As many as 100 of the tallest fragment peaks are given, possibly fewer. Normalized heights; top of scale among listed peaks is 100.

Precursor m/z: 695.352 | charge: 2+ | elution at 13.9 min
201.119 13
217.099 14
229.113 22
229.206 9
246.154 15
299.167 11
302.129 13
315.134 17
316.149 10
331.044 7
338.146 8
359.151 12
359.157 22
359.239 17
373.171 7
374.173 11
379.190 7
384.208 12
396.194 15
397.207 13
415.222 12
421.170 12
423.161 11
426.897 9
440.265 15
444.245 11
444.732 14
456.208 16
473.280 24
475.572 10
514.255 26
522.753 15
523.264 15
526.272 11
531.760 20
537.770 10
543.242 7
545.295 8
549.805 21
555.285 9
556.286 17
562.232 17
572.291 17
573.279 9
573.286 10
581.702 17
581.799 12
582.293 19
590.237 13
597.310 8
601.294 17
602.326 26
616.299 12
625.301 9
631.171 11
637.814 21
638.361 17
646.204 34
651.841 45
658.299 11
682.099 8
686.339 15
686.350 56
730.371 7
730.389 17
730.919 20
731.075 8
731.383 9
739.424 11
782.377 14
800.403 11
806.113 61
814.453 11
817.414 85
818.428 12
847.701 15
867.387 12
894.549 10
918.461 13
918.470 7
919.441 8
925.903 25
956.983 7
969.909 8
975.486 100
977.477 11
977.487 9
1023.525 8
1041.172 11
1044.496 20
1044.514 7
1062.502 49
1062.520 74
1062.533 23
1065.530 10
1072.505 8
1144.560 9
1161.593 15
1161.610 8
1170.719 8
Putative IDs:
1) IDVSGTSQENIAR (99%)
Modified residues: none | Elemental formula: C56H96N18O23 | Calculated mass: 1388.6896 Da | Matched intensity: 35% | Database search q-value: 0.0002 | From protein: Phytanoyl-CoA dioxygenase, peroxisomal (Phyh, O35386) | Organism: Mus musculus | Observed mass: 1388.689 Da
Assignments: 246.154: y2, 359.157: DVSG internal, 359.239: y3, 397.207: b4-H2O, 415.222: b4, 473.280: y4, 522.753: y10-H2O^2, 531.760: y10^2, 545.295: a6, 555.285: b6-H2O, 572.291: y11-H2O^2, 573.286: b6, 602.326: y5, 686.350: parent-H2O^2, 730.389: y6, 800.403: y7-NH3, 817.414: y7, 918.461: y8, 975.486: y9, 1044.514: y10-H2O, 1062.520: y10, 1144.560: b11, 1161.593: y11

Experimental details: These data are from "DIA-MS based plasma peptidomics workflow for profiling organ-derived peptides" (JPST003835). Organism of origin: Mus musculus. Sample conditions: material: kidney; extract: endogenous peptide extract. Enzyme: none (no digestion step). These spectra were measured on timsTOF HT.